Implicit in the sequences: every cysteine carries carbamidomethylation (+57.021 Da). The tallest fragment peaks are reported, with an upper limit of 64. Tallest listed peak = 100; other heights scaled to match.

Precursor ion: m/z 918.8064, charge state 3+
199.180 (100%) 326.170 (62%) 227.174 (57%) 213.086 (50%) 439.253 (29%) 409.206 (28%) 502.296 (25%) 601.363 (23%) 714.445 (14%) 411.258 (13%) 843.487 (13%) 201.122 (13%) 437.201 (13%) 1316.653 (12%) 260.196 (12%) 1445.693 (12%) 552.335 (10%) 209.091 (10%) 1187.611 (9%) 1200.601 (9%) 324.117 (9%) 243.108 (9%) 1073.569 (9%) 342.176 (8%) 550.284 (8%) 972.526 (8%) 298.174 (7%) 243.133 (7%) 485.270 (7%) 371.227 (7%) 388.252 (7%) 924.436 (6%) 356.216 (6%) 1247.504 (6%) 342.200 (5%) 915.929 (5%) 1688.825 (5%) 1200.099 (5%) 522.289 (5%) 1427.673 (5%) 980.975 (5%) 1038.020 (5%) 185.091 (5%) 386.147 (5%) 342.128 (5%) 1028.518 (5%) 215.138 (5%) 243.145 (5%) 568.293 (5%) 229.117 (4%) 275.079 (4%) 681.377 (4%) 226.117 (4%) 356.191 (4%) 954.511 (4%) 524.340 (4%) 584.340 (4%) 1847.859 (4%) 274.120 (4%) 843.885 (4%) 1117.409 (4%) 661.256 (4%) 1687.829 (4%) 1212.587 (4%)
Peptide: LLEPDIIICNKEENTEEIVNQLK (secure)
Modified residues: only the fixed ones; Backbone bonds with an ion: 18 of 22; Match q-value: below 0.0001; Taxon: Flavobacterium johnsoniae; Measured neutral mass: 2753.397 Da; Order not fixed by the main ion series: P4-D5, N10-K11, L22-K23
Annotated peaks:
mz,ion
185.09,internal PD-CO
199.18,a2+
201.12,internal DI-CO
213.09,internal PD
227.17,b2+
229.12,internal DI
243.11,internal NQ
243.13,y4-NH3++
243.15,internal NK
260.20,y2+
274.12,internal IC
275.08,internal CN
324.12,internal EPD-H2O
326.17,internal PDI
342.13,internal EPD
342.18,internal VNQ
342.20,internal DII
356.19,internal NQL
356.22,b3+
371.23,y3-NH3+
388.25,y3+
439.25,internal PDII
485.27,y4-NH3+
502.30,y4+
550.28,b5-H2O+
552.34,internal PDIII
568.29,b5+
584.34,y5-NH3+
601.36,y5+
681.38,b6+
714.45,y6+
843.49,y7+
915.93,y15-NH3++
924.44,y15++
954.51,y8-H2O+
972.53,y8+
980.98,y16++
1028.52,y17-H2O++
1073.57,y9+
1187.61,y10+
1200.10,y20++
1200.60,y20++ 13C
1316.65,y11+
1427.67,y12-H2O+
1445.69,y12+
1687.83,y14+
1688.83,y14+ 13C
1847.86,y15+

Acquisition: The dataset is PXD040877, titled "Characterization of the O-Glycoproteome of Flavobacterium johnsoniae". organism=Flavobacterium johnsoniae UW101. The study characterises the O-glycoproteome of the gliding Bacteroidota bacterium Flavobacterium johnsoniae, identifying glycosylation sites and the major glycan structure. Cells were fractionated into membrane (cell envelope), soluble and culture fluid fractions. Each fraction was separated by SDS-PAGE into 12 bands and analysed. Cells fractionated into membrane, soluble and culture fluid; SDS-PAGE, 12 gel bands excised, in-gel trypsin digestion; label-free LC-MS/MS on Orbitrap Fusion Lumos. The sample: strain: UW101; material: soluble fraction; extract: SDS-PAGE gel bands, trypsin digest. Proteins were subjected to digestion with trypsin. The spectra were recorded on Orbitrap Fusion Lumos.